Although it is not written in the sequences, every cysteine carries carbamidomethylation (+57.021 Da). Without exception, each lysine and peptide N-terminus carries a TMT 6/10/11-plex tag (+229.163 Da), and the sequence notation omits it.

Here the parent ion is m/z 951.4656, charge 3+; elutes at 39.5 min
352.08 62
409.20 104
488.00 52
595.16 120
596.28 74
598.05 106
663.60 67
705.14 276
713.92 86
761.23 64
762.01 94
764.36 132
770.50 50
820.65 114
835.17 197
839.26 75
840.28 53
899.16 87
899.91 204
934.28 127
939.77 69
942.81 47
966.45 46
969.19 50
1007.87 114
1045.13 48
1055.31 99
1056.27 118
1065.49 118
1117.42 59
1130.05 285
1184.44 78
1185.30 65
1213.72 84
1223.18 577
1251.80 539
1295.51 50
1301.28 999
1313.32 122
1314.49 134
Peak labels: 352.08 -> y3, 409.20 -> y4, 488.00 -> b7 2+, 595.16 -> y5, 598.05 -> b9 2+, 713.92 -> b11 2+ or y12 2+, 761.23 -> b12-H2O 2+, 764.36 -> b5 or y13 2+, 770.50 -> b12 2+, 835.17 -> b13 2+, 839.26 -> y7, 899.91 -> b14 2+, 939.77 -> y16 2+, 942.81 -> b15 2+, 1007.87 -> b16 2+, 1045.13 -> y18 2+, 1055.31 -> y9, 1056.27 -> b17-H2O 2+ or b17-NH3 2+, 1065.49 -> b17 2+, 1184.44 -> y10, 1185.30 -> y10 M+1, 1213.72 -> b19-H2O 2+, 1295.51 -> y11-H2O, 1313.32 -> y11
Possible sequences:
1. VHGQLPLYGMTIEESEDEWGVPH - 99%
Precursor mass error: +2.1 ppm; Intensity explained: 39%; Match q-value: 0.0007; Protein's organism: Homo sapiens

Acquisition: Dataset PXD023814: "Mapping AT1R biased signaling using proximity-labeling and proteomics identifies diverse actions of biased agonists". The biological source of the sample is Homo sapiens. Digestion enzyme: trypsin. Fragmented using CID. Fragment tolerance: 0.5 m/z.